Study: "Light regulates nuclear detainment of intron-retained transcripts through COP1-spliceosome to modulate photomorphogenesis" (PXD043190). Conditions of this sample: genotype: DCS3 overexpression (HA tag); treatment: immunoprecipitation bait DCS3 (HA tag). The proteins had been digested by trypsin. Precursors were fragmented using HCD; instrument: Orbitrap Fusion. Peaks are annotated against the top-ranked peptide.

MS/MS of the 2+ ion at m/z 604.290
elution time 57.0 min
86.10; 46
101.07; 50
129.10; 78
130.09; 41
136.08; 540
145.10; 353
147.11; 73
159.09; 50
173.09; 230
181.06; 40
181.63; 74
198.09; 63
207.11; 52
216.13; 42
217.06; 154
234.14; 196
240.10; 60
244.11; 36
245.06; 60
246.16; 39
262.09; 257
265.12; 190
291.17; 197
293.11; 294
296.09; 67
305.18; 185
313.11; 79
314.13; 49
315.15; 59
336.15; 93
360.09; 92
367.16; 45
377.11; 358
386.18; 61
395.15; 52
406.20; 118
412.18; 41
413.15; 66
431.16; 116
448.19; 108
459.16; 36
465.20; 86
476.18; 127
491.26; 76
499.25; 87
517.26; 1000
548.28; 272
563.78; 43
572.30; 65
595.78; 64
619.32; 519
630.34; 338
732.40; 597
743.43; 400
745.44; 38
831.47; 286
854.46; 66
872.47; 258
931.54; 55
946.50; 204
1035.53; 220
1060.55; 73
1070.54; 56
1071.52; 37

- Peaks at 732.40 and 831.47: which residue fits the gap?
  Gap of 99.07 observed, consistent with residue mass 99.07 for valine (V).

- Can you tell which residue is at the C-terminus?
  That is lysine (K).

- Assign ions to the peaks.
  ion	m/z
imm. L/I	86.10
y1-H2O	129.10
y1-NH3	130.09
y1	147.11
imm. W	159.09
b2-CH4SO	198.09
y2-H2O	216.13
y2	234.14
b2-NH3	245.06
b2	262.09
y3	305.18
b3-CH4SO	313.11
internal AGW	315.15
b3-NH3	360.09
b3	377.11
internal AGWA	386.18
b4-CH4SO	412.18
a4	448.19
b4-NH3	459.16
b4	476.18
y4	491.26
y5	548.28
prec-CH4SO(2+)	572.30
prec-NH3(2+)	595.78
y6	619.32
y7	732.40
y8	831.47
y9	946.50
y10	1060.55

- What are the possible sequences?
  M[Oxidation]NDVIAGWASK (secure, 99%)

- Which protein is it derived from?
  Helicase ATP-binding domain-containing protein (AXX17_At5g33380, A0A178UJD5), residues 737 to 747 (other genes whose proteins hold it: 4).